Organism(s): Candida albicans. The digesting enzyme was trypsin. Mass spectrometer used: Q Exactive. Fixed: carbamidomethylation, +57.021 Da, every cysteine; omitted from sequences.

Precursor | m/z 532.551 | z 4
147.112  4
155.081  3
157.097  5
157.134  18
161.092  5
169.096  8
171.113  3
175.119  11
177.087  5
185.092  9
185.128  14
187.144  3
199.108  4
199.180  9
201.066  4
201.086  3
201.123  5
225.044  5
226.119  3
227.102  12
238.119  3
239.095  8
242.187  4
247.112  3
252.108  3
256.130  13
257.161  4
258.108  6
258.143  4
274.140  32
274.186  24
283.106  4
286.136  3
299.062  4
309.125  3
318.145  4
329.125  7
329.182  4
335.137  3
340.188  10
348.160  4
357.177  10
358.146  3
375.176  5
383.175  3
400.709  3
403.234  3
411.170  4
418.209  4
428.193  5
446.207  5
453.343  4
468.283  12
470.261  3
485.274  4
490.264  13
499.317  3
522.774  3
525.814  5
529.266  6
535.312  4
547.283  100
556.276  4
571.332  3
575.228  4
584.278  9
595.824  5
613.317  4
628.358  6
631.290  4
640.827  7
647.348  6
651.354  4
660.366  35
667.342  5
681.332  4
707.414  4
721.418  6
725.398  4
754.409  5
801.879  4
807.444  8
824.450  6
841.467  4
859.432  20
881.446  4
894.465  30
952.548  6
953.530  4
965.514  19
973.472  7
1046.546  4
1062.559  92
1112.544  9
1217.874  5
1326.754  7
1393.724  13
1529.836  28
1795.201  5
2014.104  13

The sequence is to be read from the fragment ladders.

A neutral mass of 2126.175 Da follows from the precursor at m/z 532.551 with charge 4+.

y ladder as read from the C-terminus, with water plus a proton (19.018) as the base:
y1 175.119: +156.101 = R
y2 274.186: +99.067 = V
y3 403.234: +129.048 = E
y4 490.264: +87.030 = S
y5 547.283: +57.019 = G
y6 660.366: +113.083 = L/I
y7 807.444: +147.078 = F
y8 894.465: +87.021 = S
y9 965.514: +71.049 = A
y10 1062.559: +97.045 = P
y ion 1529.836: +467.277 = a stretch of undetermined residues
y ion 2014.104: +484.268 = a stretch of undetermined residues
From the end of the y ladder to the whole peptide (MH+): 113.08 = L/I

b ions: N-terminus first, starting mass one proton (1.007):
b2 185.128: +184.121 = maybe A + L/I; order not shown
b ion 470.261: +285.133 = maybe E + R, or V + W; order not shown
b ion 824.450: +354.189 = a stretch of undetermined residues

Joining the ladders at b 185.128 and y 2014.104: 71.04 = A
Joining the ladders at b 470.261 and y 1529.836: 128.09 = K
Joining the ladders at b 824.450 and y 1529.836: 226.10 = maybe E + P; order not shown
Joining the ladders at b 824.450 and y 1062.559: 241.18 = maybe K + L/I; order not shown

From these steps alone: LA(285.133 Da)K(226.10 Da)(241.18 Da)PASFLGSEVR. Mass does not tell L from I, so L stands for either.

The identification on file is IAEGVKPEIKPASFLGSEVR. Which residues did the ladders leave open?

285.133 = EGV (calculated 285.132)
226.10 = PE (calculated 226.095)
241.18 = IK (calculated 241.179)
Calculated mass 2126.174 Da; observed 2126.175 Da.

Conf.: almost certain, 99%
Assigned peaks: 175.12: y1 | 274.19: y2 | 403.23: y3 | 490.26: y4 | 547.28: y5 | 274.14: y5^2+ | 660.37: y6 | 807.44: y7 | 894.47: y8 | 965.51: y9 | 1062.56: y10 | 595.82: y11^2+ | 1529.84: y14 | 2014.10: y19 | 185.13: b2 | 470.26: b5 | 824.45: b8 | 257.16: y2-NH3 | 529.27: y5-H2O | 522.77: y10-H2O^2+ | 725.40: b14-H2O^2+ | 157.13: a2 | 157.10: int(GV) | 169.10: int(PA) | 171.11: int(LG) | 199.11: int(PE-CO) | 201.09: int(AE) | 227.10: int(PE) | 238.12: int(PAS-H2O) | 242.19: int(IK) | 256.13: int(PAS) | 258.11: int(AEG) | 258.14: int(LGS) | 340.19: int(PEI) | 357.18: int(AEGV) | 468.28: int(KPEI)